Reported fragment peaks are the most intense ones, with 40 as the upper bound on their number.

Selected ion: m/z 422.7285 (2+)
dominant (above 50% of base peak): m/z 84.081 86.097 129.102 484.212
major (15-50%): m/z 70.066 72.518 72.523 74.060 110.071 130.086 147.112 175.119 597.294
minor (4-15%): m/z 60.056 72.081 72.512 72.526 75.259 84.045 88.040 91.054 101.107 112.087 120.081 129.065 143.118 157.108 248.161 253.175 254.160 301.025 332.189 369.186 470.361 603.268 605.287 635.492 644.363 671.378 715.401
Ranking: {"RPDDLTK": 0.99}
Modified residues: none | Chemical formula: C35H61N11O13 | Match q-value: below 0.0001 | From protein: Pentapeptide repeat-containing protein (NITMOv2_1338, A0A0K2G9W8) | Protein positions: 301-307
Peak assignments:
70.066 → imm(P)
74.060 → imm(T)
84.081 → imm(K-NH3)
86.097 → imm(L/I)
88.040 → imm(D)
101.107 → imm(K)
112.087 → imm(R-NH3)
129.102 → y1-H2O
130.086 → y1-NH3
147.112 → y1
248.161 → y2
254.160 → b2
369.186 → b3
484.212 → b4
597.294 → b5

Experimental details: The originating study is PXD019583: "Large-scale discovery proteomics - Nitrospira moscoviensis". Derived from Nitrospira moscoviensis. Sample conditions: run type: fraction series; strain: M-1; genome: NZ_CP011801.1; material: cells; medium: NOB mineral salts medium with nitrite; setting: membrane bioreactor, steady state; extract: soluble protein fraction, high pH reversed-phase fractionated; fraction: high pH fraction 8. The digest was prepared with trypsin. What were the spectra measured on? Q Exactive.